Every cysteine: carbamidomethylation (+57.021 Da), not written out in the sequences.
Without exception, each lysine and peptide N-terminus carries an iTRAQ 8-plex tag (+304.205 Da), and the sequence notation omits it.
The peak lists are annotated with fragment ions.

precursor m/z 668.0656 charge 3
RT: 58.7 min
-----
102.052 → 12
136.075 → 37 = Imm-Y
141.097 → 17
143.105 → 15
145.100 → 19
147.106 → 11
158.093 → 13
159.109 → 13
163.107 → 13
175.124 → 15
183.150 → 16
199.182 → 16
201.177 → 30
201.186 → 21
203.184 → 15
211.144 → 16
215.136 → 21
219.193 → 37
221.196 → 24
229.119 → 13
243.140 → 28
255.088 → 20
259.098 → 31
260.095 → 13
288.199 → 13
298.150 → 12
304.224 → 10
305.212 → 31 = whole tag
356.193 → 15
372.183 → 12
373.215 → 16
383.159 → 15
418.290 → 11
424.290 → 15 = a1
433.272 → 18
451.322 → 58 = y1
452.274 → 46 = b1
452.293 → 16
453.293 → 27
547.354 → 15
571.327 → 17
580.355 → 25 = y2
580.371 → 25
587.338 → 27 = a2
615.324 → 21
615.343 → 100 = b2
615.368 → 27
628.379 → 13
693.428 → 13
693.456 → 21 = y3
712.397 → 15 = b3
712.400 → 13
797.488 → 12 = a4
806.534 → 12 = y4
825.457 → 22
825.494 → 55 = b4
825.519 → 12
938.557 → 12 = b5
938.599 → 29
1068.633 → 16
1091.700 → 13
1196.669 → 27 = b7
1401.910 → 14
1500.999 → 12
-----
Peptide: FYPILEELIEK (0.90); or FYPIIEELIEK (0.10)
The sequence fits with Ile and with Leu.
Mods: only the fixed ones
Monoisotopic mass: 2001.1648 Da
Error: +5.1 ppm
Share of listed intensity explained: 36%

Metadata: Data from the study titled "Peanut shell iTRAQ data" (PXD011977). Derived from Arachis hypogaea. Sample conditions: run type: fraction series; material: shell; extract: high-pH reversed-phase peptide fraction; itraq channels: mixed treatment conditions. Cleavage enzyme: trypsin. The data come from TripleTOF 5600.